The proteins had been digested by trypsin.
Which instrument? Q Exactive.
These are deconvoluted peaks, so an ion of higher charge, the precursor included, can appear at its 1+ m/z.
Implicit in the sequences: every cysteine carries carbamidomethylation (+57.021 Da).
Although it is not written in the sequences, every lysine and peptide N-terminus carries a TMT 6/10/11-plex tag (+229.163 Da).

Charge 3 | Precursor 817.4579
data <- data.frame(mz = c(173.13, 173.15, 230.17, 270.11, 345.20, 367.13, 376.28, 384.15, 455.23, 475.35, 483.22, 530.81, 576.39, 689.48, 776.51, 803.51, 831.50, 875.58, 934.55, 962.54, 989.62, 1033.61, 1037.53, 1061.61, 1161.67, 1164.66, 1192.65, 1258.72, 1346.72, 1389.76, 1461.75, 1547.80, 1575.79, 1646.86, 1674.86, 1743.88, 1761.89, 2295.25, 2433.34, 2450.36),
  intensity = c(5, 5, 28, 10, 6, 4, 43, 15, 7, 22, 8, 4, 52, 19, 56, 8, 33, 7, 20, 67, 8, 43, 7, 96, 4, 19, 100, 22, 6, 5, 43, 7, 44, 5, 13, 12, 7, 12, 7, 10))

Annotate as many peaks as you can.
| m/z | ion |
|---|---|
| 376.28 | y1 |
| 475.35 | y2 |
| 576.39 | y3 |
| 689.48 | y4 |
| 776.51 | y5 |
| 875.58 | y6 |
| 989.62 | y7 |
| 1161.67 | y9 |
| 1258.72 | y10 |
| 1389.76 | y11 |
| 345.20 | b1 |
| 831.50 | b3 |
| 962.54 | b4 |
| 1061.61 | b5 |
| 1192.65 | b6 |
| 1346.72 | b8 |
| 1461.75 | b9 |
| 1575.79 | b10 |
| 1674.86 | b11 |
| 1761.89 | b12 |
| 1743.88 | b12-H2O |
| 803.51 | a3 |
| 934.55 | a4 |
| 1033.61 | a5 |
| 1164.66 | a6 |
| 1547.80 | a10 |
| 1646.86 | a11 |
| 2450.36 | p |
| 270.11 | int PGD |
| 384.15 | int PGDN |
| 483.22 | int PGDNV |
| 230.17 | tag ion |

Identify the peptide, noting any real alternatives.
DKEMVMPGDNVSITVK 99%

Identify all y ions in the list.
y1, y2, y3, y4, y5, y6, y7, y9, y10 and y11.

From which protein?
Elongation factor Tu (tuf1, Q0K5Z9), residues 349 to 364.

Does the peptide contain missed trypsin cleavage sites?
1 (after K2).